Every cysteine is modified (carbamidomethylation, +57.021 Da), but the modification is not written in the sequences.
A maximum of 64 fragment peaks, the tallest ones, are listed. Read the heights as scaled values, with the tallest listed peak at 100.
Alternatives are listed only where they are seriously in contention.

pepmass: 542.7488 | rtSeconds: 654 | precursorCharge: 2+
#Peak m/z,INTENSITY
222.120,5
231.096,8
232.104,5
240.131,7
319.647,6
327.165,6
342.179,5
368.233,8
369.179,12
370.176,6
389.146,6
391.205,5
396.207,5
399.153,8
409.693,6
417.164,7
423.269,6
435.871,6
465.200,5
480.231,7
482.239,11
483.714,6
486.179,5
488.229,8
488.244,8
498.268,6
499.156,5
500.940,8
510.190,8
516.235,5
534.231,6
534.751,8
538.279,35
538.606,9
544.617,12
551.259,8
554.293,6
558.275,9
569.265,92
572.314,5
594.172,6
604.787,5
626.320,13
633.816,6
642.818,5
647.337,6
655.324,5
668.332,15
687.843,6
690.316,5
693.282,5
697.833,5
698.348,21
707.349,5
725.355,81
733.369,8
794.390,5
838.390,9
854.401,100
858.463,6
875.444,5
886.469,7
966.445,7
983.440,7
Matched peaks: y4 (482.24); y5 +S (569.27); y6 +V (668.33); y7 +G (725.36); y8 +E (854.40); y9 +E (983.44); b2 +TE (231.10); b4 +EG (417.16); b5 +V (516.24); y5-H2O (551.26); y7-H2O (707.35); y9-NH3^2 (483.71); b4-H2O (399.15); prec-NH3^2 (534.23)
Rank 1: TEEGVSSGYR
How sure: 99%
PTMs: none | Calculated monoisotopic mass: 1083.4833 Da | Error: -0.2 ppm | Explained intensity: 49% | Backbone bonds with an ion: 6 of 9 | Measured neutral mass: 1083.483 Da | Order taken from the database: S7-R10

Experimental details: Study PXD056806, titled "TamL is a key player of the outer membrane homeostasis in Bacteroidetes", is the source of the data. The analysed material came from Flavobacterium johnsoniae. The proteins had been digested by trypsin. The experiment used timsTOF Pro as its mass spectrometer.